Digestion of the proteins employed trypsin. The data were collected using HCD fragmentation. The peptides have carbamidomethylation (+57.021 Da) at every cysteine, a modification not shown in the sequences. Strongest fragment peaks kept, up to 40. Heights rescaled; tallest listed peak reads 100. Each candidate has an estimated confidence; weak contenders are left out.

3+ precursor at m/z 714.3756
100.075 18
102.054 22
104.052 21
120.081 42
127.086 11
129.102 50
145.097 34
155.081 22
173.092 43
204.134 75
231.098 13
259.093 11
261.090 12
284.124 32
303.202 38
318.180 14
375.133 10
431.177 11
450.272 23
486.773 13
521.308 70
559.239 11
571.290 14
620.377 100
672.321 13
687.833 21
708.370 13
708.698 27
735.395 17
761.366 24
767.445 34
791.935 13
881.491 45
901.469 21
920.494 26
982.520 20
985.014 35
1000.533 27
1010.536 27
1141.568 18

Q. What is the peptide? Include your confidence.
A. ATEEQLKTVMENFVAFVGK
Probability correct: 99%

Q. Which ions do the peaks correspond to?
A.
* 102.054 = imm. E
* 104.052 = imm. M
* 120.081 = imm. F
* 129.102 = y1-H2O
* 145.097 = a2
* 155.081 = b2-H2O
* 173.092 = b2
* 204.134 = y2
* 231.098 = TE internal
* 259.093 = EE internal
* 261.090 = ME internal
* 284.124 = b3-H2O
* 303.202 = y3
* 318.180 = FVA internal
* 375.133 = MEN internal
* 431.177 = b4
* 450.272 = y4
* 521.308 = y5
* 559.239 = b5
* 571.290 = y10²⁺
* 620.377 = y6
* 672.321 = b6
* 687.833 = b12²⁺
* 708.370 = precursor-H2O³⁺
* 708.698 = precursor-NH3³⁺
* 735.395 = y13²⁺
* 761.366 = b13²⁺
* 767.445 = y7
* 791.935 = y14²⁺
* 881.491 = y8
* 901.469 = b8
* 920.494 = y16²⁺
* 982.520 = b9-H2O
* 985.014 = y17²⁺
* 1000.533 = b9
* 1010.536 = y9
* 1141.568 = y10